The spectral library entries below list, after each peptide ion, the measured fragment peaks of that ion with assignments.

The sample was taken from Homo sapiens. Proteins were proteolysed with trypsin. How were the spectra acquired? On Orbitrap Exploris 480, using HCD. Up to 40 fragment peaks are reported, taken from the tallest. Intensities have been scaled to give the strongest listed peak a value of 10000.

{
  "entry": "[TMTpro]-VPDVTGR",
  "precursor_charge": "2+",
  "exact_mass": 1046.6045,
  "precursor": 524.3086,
  "peaks": [[893.490,10000],[432.255,9853,"y4"],[892.489,8343],[891.485,6865],[887.473,6532],[404.282,5809,"b1"],[644.334,5259,"y6"],[616.361,5026,"b3"],[886.472,4347],[175.118,4018,"y1"],[890.483,3848],[376.287,2108,"a1"],[627.308,2022,"y6-NH3"],[305.213,2011,"cleaved tag"],[158.092,1793,"y1-NH3"],[875.467,1679],[213.086,1489,"internal-PD"],[312.154,1428,"internal-PDV"],[715.429,1328,"b4"],[316.161,1192,"y3-NH3"],[869.454,1177],[515.302,1162,"precursor-H2O++"],[230.170,1138],[323.224,1133],[874.467,1100],[215.113,1097,"y2-NH3"],[818.445,1047],[584.302,1028],[873.460,861],[921.487,777],[112.087,765,"imm(R-NH3)"],[413.202,745,"internal-PDVT"],[333.187,679,"y3"],[110.071,661],[872.463,625],[359.239,618],[232.140,610,"y2"],[868.463,603],[116.070,575],[919.480,513]]
}
Chance of being right: 0.99

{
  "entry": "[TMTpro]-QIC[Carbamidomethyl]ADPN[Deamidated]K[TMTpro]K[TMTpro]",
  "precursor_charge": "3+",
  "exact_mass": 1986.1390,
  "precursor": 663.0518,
  "peaks": [[547.352,10000],[892.450,7846,"b5"],[305.214,7180,"cleaved tag"],[362.192,6679],[261.144,5363],[716.328,5150],[323.224,5075],[502.329,4469],[230.170,4387],[388.287,3513],[451.319,3431,"y1"],[175.119,3319],[433.272,3233,"b1"],[461.303,3192],[120.081,3119],[254.150,2868],[800.495,2708],[778.394,2586],[934.564,2408],[609.818,2369],[442.314,2326,"y2++"],[913.508,2294],[233.180,2083],[155.081,1941],[648.336,1815],[525.255,1808],[683.350,1804],[1104.528,1764,"b7"],[110.071,1742],[198.112,1672],[136.075,1647],[722.486,1645],[938.572,1632],[814.398,1579],[1095.699,1563,"y4"],[915.513,1537],[519.356,1478],[772.497,1358],[701.425,1296],[546.355,1261,"b2"]]
}
Chance of being right: 0.95